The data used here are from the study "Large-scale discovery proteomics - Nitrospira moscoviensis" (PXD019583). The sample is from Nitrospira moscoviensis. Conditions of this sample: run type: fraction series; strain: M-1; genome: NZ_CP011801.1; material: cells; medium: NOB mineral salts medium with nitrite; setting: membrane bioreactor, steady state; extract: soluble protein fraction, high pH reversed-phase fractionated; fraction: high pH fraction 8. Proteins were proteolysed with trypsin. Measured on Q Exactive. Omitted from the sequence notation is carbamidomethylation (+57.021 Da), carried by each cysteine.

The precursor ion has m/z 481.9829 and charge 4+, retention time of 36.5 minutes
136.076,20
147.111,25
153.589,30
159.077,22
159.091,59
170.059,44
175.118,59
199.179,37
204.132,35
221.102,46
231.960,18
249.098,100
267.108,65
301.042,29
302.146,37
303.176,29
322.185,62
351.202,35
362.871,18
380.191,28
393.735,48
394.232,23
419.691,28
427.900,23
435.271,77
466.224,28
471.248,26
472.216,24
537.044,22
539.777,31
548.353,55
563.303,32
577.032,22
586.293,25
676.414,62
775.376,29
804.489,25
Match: EHLIEDAREGTAHDFGK
Match confidence: secure
Modifications: none; Precursor error: -2.6 ppm; Intensity explained: 29%; Backbone bonds with an ion: 8 of 16; Source protein: Glucose-1-phosphate adenylyltransferase (glgC1, A0A0K2GD78); Location: 208-224; Taxon: Nitrospira moscoviensis; Measured neutral mass: 1923.902 Da; Order not fixed by the main ion series: E1-H2, I4-G10, T11-A12
Annotation: y1+ (147.111) | y2+ (204.132) | b2-H2O+ (249.098) | b2+ (267.108) | y5++ (302.146) | y3+ (351.202) | b3+ (380.191) | y4+ (466.224) | y9-H2O++ (472.216) | y7+ (775.376)